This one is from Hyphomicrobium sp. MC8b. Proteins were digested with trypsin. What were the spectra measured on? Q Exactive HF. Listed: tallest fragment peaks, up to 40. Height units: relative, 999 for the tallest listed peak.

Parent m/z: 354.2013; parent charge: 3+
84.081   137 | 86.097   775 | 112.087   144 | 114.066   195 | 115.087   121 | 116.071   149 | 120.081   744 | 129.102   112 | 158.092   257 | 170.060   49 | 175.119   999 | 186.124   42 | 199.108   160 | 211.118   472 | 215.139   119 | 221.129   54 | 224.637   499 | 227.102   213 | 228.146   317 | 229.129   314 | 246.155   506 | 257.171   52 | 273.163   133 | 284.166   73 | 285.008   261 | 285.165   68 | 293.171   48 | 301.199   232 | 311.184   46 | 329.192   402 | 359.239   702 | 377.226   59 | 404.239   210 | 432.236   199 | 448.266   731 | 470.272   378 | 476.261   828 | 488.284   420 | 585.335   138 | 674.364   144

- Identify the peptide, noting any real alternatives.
  * ARTFPEIAR [0.99]

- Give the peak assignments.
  {"y1": 175.119, "y2": 246.155, "y3": 359.239, "y4": 488.284, "y5": 585.335, "y5++": 293.171, "b2": 228.146, "b3": 329.192, "b4": 476.261, "y1-NH3": 158.092, "y2-NH3": 229.129, "y4-H2O": 470.272, "y5-H2O++": 284.166, "b2-NH3": 211.118, "b3-H2O": 311.184, "a3": 301.199, "a4": 448.266, "internal PE-CO": 199.108, "internal PE": 227.102, "imm(L/I)": 86.097, "imm(R-NH3)": 112.087, "imm(F)": 120.081}

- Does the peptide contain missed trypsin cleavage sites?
  Yes, 1: after R2.

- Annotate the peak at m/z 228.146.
  At m/z 228.146 the ion is b2, which denotes the first 2 residues (AR), charge 1+.

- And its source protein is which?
  Phasin domain-containing protein (SAMN04488557_3323, A0A1I7NSX7, Hyphomicrobium facile), residues 100 to 108; the same sequence is also encoded elsewhere (other genes: 1).